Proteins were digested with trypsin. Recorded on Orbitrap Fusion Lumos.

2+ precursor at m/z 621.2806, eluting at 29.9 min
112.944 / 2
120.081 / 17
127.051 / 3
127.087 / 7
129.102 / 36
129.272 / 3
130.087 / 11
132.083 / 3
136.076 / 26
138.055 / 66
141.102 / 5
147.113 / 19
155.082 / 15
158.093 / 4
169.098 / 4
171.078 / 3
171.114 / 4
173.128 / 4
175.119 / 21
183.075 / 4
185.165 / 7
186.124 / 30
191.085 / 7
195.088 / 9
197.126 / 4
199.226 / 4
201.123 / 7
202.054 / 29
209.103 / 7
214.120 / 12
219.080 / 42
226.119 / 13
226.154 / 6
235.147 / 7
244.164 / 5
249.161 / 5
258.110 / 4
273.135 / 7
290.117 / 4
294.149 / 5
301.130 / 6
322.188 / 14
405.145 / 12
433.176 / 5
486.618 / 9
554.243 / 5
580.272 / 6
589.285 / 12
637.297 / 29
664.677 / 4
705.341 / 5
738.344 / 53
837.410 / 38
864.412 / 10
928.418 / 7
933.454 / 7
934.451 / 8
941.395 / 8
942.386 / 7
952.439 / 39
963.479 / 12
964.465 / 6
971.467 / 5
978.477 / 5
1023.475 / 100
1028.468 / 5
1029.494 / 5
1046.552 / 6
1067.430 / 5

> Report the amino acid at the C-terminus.
Residue: arginine (R).

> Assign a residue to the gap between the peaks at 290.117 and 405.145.
Gap: 115.028 | Match: aspartate (D) | Residue mass: 115.027

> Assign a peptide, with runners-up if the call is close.
AM[Oxidation]ADVTGEEFR
Reliability: confident, 99%
Alternative assignments: none in contention

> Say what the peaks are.
* 175.119 = y1+
* 322.188 = y2+
* 580.272 = y4+
* 637.297 = y5+
* 738.344 = y6+
* 837.410 = y7+
* 952.439 = y8+
* 1023.475 = y9+
* 219.080 = b2+
* 290.117 = b3+
* 405.145 = b4+
* 1067.430 = b10+
* 158.093 = y1-NH3+
* 155.082 = b2-CH4SO+
* 226.119 = b3-CH4SO+
* 191.085 = a2+
* 173.128 = int(VT-CO)
* 201.123 = int(VT)
* 433.176 = int(M[Oxidation]ADV)
* 120.081 = imm F